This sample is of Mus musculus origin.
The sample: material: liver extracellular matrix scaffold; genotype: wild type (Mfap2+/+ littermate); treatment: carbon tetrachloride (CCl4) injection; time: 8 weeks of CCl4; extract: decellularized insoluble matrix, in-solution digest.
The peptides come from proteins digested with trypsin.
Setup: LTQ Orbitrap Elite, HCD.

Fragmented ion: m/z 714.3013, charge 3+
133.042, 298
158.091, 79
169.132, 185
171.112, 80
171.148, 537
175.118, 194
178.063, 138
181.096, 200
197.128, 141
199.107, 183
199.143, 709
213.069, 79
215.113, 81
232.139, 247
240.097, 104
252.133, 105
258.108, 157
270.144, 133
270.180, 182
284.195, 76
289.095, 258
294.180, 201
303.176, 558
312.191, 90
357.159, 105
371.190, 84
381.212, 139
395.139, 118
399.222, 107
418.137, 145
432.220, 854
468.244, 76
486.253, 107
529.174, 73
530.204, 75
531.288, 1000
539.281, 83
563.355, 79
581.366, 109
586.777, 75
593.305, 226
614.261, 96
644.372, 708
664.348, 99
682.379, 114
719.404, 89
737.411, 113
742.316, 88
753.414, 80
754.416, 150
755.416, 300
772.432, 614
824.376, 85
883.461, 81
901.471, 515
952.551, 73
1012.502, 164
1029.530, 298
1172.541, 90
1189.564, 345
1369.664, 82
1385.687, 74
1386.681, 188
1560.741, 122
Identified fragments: {"175.118": "y1", "593.305": "y5", "664.348": "y6", "824.376": "y7", "395.139": "b4", "158.091": "y1-NH3", "213.069": "a2", "133.042": "immonium C(cam)"}
Rank 1: C(pyrocam)PPGYVGLSC(cam)QDC(cam)APGYTR
Reliability: doubtful
Observed mass: 2139.882 Da